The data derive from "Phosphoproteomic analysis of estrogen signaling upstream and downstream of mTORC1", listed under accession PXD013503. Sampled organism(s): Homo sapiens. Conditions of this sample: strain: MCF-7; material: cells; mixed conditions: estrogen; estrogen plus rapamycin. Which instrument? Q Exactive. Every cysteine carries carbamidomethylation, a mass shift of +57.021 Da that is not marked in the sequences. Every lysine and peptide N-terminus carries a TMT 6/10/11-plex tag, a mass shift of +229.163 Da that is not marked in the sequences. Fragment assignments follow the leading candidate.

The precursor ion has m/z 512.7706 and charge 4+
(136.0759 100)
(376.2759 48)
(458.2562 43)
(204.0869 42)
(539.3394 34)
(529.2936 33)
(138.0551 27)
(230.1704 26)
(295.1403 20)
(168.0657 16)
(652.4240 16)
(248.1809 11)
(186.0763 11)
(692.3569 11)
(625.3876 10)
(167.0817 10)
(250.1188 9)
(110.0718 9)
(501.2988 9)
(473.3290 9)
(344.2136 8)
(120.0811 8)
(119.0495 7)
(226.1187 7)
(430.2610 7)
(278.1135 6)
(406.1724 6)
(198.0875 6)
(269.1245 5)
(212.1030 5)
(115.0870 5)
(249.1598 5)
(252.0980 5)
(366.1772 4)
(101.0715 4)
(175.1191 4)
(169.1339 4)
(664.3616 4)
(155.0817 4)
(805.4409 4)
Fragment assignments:
376.28 y1 +K
539.34 y2 +Y
652.42 y3 +L
344.21 b1 +N
458.26 b2 +N
529.29 b3 +A
692.36 b4 +Y
805.44 b5 +L
430.26 a2
501.30 a3
664.36 a4
226.12 int(PQ)
101.07 immonium Q
136.08 immonium Y
230.17 tag ion
First choice: NNAYLAQS(ph)PQLYK - 0.98
Modified residues: phosphorylation on S8
Theoretical neutral mass: 2047.0545 Da
Precursor error: -0.6 ppm
Matched intensity: 59%
Protein match: Aspartate--tRNA ligase, cytoplasmic (DARS1, P14868)
Location: 242-254
Organism: Homo sapiens
Precursor neutral mass: 2047.053 Da
Order not shown by the fragments: A6-Q10